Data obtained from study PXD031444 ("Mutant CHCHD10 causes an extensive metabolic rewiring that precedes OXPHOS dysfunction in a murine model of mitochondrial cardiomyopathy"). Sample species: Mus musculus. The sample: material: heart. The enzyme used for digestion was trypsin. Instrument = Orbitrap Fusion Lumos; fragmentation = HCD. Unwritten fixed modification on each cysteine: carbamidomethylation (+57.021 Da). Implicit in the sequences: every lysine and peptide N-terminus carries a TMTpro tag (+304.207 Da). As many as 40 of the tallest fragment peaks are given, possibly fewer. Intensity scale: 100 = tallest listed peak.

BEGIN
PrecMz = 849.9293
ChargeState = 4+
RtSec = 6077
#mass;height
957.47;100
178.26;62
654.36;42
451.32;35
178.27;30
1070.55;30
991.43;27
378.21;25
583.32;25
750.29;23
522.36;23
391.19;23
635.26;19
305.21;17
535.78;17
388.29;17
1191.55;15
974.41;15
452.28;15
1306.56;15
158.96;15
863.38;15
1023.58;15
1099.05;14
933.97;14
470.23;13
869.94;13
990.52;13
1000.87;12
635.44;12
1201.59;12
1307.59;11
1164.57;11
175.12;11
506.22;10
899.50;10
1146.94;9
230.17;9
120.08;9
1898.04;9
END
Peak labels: 175.12: y1; 391.19: y3; 506.22: y4; 635.26: y5; 750.29: y6; 863.38: y7; 991.43: y8; 1191.55: y10; 869.94: y12++; 933.97: y13++; 990.52: y14++; 452.28: b1; 583.32: b2; 654.36: b3; 957.47: b6; 1070.55: b7; 1201.59: b8; 974.41: y8-NH3; 120.08: imm F; 305.21: whole tag
Peptide: FMATSDLMSELQKDSIQLDEDSER
Estimated confidence: 99%
Calculated mass: 3395.6722 Da
Intensity explained: 55%
Backbone bonds with an ion: 17 of 23
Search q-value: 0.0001
Protein's organism: Mus musculus
Precursor neutral mass: 3395.688 Da